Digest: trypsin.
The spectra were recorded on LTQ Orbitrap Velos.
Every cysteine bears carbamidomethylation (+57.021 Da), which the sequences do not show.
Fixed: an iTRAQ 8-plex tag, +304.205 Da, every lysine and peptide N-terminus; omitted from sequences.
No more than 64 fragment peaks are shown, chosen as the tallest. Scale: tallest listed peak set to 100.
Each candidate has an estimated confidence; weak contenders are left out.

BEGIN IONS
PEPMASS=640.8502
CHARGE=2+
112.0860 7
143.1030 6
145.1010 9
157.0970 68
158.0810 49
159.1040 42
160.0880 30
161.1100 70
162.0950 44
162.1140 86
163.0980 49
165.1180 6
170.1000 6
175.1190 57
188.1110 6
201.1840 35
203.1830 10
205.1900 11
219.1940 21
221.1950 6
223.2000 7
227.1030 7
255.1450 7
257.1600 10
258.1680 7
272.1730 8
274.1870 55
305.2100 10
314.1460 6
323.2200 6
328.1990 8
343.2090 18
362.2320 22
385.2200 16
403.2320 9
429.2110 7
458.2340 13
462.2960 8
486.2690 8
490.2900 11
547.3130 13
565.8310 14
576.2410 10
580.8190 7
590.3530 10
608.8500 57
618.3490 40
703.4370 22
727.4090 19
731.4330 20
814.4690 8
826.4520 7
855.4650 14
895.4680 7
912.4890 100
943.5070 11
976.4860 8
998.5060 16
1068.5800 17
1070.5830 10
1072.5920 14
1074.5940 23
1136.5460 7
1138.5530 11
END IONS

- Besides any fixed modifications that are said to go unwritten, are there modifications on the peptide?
  Yes. To be listed: oxidation on M6.

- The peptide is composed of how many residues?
  9 residues.

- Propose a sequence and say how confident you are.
  GQGAIM(ox)EVR (prob. 99%)

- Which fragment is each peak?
  608.8500 p-CH4SO++
175.1190 y1+
274.1870 y2+
618.3490 b4+
703.4370 a5+
362.2320 b1+
731.4330 b5+
727.4090 y7-CH4SO+
385.2200 y3-H2O+
855.4650 y8-CH4SO+
547.3130 b3+
490.2900 b2+
943.5070 b7-CH4SO+
590.3530 a4+
257.1600 y2-NH3+
305.2100 cleaved tag
403.2320 y3+
462.2960 a2+
486.2690 y4-CH4SO+
814.4690 b6-CH4SO+
112.0860 imm R-NH3

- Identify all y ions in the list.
  y1, y2 and y3.

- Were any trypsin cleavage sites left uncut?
  None.

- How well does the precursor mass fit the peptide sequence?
  Taking 640.8503 as the calculated m/z, the error equals -0.2 ppm.